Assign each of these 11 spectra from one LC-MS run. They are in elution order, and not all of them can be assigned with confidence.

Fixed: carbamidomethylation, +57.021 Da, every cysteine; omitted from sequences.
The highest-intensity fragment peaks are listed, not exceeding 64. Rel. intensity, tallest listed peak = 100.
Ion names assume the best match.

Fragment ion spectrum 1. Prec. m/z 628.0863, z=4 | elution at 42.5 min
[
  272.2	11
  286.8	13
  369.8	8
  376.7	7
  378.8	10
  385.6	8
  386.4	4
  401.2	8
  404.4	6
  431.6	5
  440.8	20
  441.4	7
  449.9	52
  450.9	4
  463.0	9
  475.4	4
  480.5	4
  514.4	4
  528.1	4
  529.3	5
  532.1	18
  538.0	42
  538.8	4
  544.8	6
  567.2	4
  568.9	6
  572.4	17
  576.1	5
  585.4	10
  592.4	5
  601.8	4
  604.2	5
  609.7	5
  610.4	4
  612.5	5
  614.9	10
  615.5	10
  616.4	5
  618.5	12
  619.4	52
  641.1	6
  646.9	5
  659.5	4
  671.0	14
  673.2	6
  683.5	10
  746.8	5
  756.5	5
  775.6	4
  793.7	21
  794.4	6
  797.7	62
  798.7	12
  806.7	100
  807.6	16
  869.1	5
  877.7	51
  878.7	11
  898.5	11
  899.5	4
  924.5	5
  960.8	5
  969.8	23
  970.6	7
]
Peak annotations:
286.8,y6^2
378.8,y8^2
449.9,b9^2
463.0,y10^2
475.4,y5
538.0,y17^3
572.4,y6
585.4,b18^3
612.5,b6
659.5,y7
683.5,b7
756.5,y8
793.7,b16^2
806.7,y17^2
877.7,b18^2
898.5,b9
899.5,b9+i
924.5,y10
969.8,b20^2
First choice: ASRPLSASQPSLPHGVPAPSPAASAR
How sure: 0.90
Backbone bonds with an ion: 8 of 25

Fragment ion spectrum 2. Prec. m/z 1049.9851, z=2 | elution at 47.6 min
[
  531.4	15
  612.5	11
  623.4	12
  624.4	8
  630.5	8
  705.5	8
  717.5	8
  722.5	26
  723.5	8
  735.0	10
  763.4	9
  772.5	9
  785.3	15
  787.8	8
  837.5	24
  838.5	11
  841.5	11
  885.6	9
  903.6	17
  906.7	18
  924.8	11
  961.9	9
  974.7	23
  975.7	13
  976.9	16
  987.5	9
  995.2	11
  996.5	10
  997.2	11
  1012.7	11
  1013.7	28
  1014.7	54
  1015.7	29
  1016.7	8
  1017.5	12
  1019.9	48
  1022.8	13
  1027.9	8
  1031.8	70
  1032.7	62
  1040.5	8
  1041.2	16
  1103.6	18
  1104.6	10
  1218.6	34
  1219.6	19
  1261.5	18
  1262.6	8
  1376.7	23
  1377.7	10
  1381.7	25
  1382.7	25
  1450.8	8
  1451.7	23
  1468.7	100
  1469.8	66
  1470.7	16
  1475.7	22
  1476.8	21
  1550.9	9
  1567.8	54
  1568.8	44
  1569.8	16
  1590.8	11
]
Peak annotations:
531.4,b5
612.5,b6-18
623.4,y5
630.5,b6
705.5,y6-17
717.5,b7
722.5,y6
723.5,y6+i
735.0,y12^2
837.5,y7
838.5,y7+i
906.7,y15^2
974.7,y8
975.7,y8+i
1040.5,precursor-18^2
1103.6,y9
1104.6,y9+i
1218.6,y10
1219.6,y10+i
1261.5,b11
1262.6,b11+i
1376.7,b12
1377.7,b12+i
1381.7,y11
1382.7,y11+i
1450.8,y12-18
1468.7,y12
1469.8,y12+i
1475.7,b13
1476.8,b13+i
1567.8,y13
1568.8,y13+i
First choice: ASQMIVSYDEHDVNNTFK selected as M+1
How sure: 0.85
Not ruled out: ASQMIVSYDEHDVN[Deamidated]NTFK, probability 0.10
Backbone bonds with an ion: 10 of 17

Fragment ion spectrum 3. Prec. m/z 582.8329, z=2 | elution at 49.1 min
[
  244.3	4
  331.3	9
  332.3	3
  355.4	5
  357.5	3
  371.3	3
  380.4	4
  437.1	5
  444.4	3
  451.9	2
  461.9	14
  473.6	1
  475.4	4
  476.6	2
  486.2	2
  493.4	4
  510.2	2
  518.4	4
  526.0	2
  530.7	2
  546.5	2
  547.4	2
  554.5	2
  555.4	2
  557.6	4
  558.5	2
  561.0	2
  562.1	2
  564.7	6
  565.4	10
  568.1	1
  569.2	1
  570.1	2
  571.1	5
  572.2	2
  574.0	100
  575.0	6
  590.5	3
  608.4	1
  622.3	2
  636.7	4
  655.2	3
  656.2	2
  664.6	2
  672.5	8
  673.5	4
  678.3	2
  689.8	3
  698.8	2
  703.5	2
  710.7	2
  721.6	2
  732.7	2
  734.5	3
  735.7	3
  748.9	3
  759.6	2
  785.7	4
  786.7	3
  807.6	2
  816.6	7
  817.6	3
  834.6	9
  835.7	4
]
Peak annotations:
331.3,y3
380.4,b3
444.4,y4
461.9,y8^2
475.4,b4-18
493.4,b4
557.6,y5
574.0,precursor-18^2
590.5,b5-18
672.5,y6
673.5,y6+i
721.6,b6
785.7,y7
816.6,b7-18
834.6,b7
835.7,b7+i
First choice: ELHIN[Deamidated]LIPSK
How sure: 0.99
Backbone bonds with an ion: 6 of 9

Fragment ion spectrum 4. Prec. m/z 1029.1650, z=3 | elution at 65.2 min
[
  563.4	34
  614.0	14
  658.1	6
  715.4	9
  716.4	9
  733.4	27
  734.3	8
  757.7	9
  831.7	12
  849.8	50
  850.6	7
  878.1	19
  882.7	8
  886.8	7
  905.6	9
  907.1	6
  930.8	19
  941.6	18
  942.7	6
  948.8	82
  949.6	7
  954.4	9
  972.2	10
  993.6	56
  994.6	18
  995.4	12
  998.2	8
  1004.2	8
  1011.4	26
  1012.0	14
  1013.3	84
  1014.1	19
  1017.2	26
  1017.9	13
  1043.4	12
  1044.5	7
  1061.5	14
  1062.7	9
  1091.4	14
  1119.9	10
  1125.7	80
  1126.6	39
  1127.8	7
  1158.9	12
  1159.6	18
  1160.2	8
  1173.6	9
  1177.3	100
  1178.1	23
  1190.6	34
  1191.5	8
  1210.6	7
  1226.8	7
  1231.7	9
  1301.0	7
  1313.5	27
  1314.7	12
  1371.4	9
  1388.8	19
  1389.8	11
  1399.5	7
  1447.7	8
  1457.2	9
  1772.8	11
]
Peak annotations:
563.4,y11^2
614.0,y12^2
715.4,b7-18
733.4,b7
757.7,y15^2
849.8,y17^2
878.1,b18-18^2
905.6,b9
930.8,b19^2
941.6,y9
942.7,y9+i
948.8,y19^2
972.2,b20-18^2
1004.2,y20-18^2
1013.3,y20^2
1043.4,b11-18
1061.5,b11
1091.4,y22^2
1119.9,y23^2
1125.7,y11
1126.6,y11+i
1173.6,b12-17
1177.3,y24^2
1190.6,b12
1191.5,b12+i
1226.8,y12
1371.4,b28^2
1388.8,b14
1389.8,b14+i
1772.8,b18
First choice: DTSSNDIN[Deamidated]GGVEPTPSTVSTPSPSADLLGLR
How sure: 0.75

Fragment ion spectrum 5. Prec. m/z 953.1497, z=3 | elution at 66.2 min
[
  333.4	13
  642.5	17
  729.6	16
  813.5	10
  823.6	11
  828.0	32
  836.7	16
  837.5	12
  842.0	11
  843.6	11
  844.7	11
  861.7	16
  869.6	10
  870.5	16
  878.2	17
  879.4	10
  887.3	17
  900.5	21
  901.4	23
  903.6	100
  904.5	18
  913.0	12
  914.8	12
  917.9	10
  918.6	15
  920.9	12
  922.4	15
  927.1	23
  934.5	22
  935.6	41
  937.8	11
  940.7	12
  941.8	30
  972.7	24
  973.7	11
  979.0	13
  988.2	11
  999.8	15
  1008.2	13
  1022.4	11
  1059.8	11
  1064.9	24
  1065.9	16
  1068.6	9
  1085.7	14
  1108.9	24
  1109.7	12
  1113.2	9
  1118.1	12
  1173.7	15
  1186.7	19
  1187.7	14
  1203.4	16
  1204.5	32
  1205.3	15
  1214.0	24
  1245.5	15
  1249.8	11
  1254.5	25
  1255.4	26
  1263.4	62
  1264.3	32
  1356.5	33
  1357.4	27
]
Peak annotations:
333.4,y2
642.5,y5
729.6,y6
836.7,b16^2
843.6,y7
878.2,y16^2 or b17-18^2
887.3,b17^2
901.4,b8
935.6,y17^2
972.7,y8
973.7,y8+i
979.0,y18^2
1008.2,b19^2
1085.7,y9
1108.9,b21^2
1186.7,y10
1187.7,y10+i
1214.0,b23^2
1263.4,b24^2
1356.5,b25^2 or b13
First choice: KTDLSEQVSN[Deamidated]GPVESVTLENSPLVWK
How sure: 0.80

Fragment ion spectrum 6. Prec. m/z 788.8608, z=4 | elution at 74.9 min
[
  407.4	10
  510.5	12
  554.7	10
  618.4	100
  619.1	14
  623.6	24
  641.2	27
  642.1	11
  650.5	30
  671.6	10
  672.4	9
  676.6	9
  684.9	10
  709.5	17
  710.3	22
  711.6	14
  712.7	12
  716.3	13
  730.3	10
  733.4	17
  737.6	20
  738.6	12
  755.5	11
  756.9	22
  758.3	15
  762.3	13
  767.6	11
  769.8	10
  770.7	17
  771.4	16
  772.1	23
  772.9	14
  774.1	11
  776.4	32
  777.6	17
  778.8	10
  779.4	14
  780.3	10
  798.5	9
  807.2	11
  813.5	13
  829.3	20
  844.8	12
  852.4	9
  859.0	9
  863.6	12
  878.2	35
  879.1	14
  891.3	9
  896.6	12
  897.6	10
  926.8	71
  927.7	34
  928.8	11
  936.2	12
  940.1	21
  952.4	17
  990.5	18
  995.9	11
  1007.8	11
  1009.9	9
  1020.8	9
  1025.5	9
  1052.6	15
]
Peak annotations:
618.4,y15^3
650.5,b11^2
878.2,y14^2
926.8,y15^2 or b16-18^2
1025.5,b9
First choice: FWASMMEAANCPPDYVPPEIFHFHTR selected as M+2
How sure: 0.85
Backbone bonds with an ion: 3 of 25

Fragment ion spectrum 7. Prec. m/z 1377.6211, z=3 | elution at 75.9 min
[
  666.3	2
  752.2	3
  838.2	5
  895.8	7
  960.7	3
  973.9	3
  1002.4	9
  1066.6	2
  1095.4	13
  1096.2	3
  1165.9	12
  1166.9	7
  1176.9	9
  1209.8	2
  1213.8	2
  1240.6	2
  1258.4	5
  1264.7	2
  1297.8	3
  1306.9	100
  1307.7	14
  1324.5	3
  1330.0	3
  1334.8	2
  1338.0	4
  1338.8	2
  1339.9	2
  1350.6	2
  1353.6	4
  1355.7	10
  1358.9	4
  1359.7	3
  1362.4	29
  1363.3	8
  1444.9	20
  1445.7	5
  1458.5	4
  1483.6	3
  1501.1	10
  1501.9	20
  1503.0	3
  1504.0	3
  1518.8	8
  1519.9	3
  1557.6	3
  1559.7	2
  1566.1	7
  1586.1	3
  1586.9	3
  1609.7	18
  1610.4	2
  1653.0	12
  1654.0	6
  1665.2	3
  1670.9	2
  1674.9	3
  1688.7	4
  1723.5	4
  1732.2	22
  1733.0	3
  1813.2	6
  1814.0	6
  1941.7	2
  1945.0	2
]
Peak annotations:
666.3,y11^2
1002.4,y19^2
1095.4,y21^2
1176.9,y22^2
1306.9,y24^2
1444.9,y26^2
1501.9,y27^2
1518.8,b13
1519.9,b13+i
1609.7,y29^2
1653.0,y30^2
1688.7,y31^2
1732.2,y32^2
1941.7,b16
1945.0,y35^2
First choice: LEDFYSASSELFEPYYGEGGVDGDGDITRPEN[Deamidated]INAFR
How sure: 0.45
Not ruled out: LEDFYSASSELFEPYYGEGGVDGDGDITRPENIN[Deamidated]AFR, probability 0.35

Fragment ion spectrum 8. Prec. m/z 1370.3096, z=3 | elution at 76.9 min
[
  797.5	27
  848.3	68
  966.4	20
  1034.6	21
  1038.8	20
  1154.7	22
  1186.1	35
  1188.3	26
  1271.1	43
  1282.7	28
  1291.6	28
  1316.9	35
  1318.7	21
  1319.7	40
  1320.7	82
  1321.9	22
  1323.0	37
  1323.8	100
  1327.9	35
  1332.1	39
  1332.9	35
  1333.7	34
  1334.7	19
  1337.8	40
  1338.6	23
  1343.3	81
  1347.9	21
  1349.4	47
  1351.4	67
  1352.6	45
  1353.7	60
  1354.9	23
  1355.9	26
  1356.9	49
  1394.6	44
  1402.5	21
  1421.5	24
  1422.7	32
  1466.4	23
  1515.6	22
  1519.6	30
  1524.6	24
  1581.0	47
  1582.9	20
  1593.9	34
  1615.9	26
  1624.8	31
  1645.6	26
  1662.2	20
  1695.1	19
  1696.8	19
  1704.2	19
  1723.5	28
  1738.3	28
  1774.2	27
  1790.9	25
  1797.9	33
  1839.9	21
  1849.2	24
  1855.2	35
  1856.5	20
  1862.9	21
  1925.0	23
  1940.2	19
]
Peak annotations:
797.5,y14^2
1282.7,y11
1320.7,b12
1321.9,b12+i
1351.4,y23^2
1394.6,y24^2
1593.9,y14
1615.9,y28-18^2
1624.8,y28^2
1695.1,y15
1790.9,y16-17
1797.9,y31^2
1855.2,y32^2
1925.0,b34^2
First choice: VEAVDADCSPQ[Deamidated]FSQICSYEILTPDVPFTVDKDGYIK selected as M+1
How sure: 0.45
Not ruled out: VEAVDADCSPQFSQICSYEILTPDVPFTVDKDGYIK selected as M+2, probability 0.40

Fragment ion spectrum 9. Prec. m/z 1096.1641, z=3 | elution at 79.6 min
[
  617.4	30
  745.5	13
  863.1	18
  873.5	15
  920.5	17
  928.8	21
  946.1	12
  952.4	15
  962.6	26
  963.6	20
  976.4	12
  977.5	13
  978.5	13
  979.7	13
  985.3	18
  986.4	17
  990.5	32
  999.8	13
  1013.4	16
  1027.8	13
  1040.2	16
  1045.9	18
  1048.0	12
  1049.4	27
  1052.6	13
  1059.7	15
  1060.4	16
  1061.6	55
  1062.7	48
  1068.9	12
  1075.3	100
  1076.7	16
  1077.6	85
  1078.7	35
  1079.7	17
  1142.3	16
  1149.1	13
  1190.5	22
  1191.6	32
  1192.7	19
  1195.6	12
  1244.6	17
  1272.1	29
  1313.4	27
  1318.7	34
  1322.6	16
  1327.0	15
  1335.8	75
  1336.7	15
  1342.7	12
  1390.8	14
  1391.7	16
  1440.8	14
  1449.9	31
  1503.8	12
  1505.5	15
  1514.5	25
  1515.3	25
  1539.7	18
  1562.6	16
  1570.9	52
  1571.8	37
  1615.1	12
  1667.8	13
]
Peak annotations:
617.4,y5
745.5,y6
863.1,b16^2
873.5,b8-18
928.8,b17^2
962.6,y8
963.6,y8+i
979.7,y17-18^2
985.3,b18^2
990.5,b9
1040.2,b19-18^2
1049.4,b19^2
1077.6,y9 or b10
1149.1,y20^2
1190.5,y10
1191.6,b22^2
1318.7,y11
1335.8,b24^2
1440.8,b13 or b26-18^2
1449.9,b26^2
1514.5,b27^2
1539.7,b14
1570.9,b28^2
1667.8,b15
First choice: HGFETGDFVSFSEVQGMIQLN[Deamidated]GCQPMEIK
How sure: 0.95
Backbone bonds with an ion: 14 of 28

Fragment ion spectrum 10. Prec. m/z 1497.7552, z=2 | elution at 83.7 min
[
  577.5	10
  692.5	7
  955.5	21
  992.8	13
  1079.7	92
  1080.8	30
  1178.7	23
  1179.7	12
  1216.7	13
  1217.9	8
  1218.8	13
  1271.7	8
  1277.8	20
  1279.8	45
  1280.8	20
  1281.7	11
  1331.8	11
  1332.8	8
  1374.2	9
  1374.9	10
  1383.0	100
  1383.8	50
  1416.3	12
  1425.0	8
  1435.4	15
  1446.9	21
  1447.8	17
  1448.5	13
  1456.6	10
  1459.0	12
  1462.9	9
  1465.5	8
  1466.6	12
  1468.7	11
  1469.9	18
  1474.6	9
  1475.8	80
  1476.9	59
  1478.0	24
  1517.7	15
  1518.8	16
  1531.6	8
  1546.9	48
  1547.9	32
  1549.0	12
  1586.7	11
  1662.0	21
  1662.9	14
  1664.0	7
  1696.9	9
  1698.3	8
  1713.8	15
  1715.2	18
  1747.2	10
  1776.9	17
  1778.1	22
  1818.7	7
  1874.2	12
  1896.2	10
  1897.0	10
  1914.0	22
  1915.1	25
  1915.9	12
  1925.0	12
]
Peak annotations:
577.5,y5
692.5,y6
955.5,b9
1079.7,y10
1080.8,y10+i
1178.7,y11
1179.7,y11+i
1216.7,b11
1217.9,b11+i
1277.8,y24^2
1279.8,y12
1280.8,y12+i
1331.8,b12
1332.8,b12+i
1383.0,y26^2
1475.8,y14
1476.9,y14+i
1517.7,b14
1518.8,b14+i
1546.9,y15
1547.9,y15+i
1662.0,y16
1662.9,y16+i
1696.9,b16-17
1713.8,b16
1776.9,y17
1778.1,y17+i
1914.0,b18
1915.1,b18+i
First choice: LDPLGISCVNFDDAPVTVSSNVDLAVFK selected as M+2
How sure: 0.90
Backbone bonds with an ion: 12 of 27

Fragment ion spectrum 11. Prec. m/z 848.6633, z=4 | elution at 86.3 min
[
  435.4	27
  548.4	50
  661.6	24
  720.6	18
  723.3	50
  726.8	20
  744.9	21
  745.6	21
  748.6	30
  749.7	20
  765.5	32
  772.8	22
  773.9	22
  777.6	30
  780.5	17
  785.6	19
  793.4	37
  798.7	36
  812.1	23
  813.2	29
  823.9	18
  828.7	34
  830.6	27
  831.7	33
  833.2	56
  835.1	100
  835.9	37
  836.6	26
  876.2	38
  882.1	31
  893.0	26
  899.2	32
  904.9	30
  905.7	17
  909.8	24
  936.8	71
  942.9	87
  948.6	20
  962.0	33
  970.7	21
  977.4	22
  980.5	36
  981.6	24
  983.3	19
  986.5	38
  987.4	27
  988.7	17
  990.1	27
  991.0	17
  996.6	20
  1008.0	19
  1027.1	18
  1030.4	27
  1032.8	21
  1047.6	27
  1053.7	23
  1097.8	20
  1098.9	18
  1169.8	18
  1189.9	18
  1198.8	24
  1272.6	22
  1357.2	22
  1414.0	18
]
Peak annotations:
435.4,y3
548.4,y4
661.6,y5
748.6,y6
988.7,y28^3
990.1,b18^2
996.6,y8
1053.7,y9
1097.8,b21^2
1169.8,b23^2
First choice: LADQCTGLQGFLVFHSFGGGTGSGFTSLLMER selected as M+1
How sure: 0.70
Not ruled out: LADQCTGLQ[Deamidated]GFLVFHSFGGGTGSGFTSLLMER, probability 0.05; LADQ[Deamidated]CTGLQGFLVFHSFGGGTGSGFTSLLMER, probability 0.05

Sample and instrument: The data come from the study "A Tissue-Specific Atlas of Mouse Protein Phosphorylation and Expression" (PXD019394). The biological material was derived from Mus musculus. Tissue protein extracts separated by SDS-PAGE (65 µg), gel slices digested in-gel with trypsin; phosphopeptides enriched by SCX fractionation and IMAC; LC-MS/MS on LTQ-Velos-Orbitrap. Sample details: run type: fraction series; material: brain; extract: whole proteome, in-gel tryptic digest; fraction: 5. Enzyme: trypsin. Fragmentation = CID. Low-resolution MS/MS; allow 0.5 m/z on fragment masses.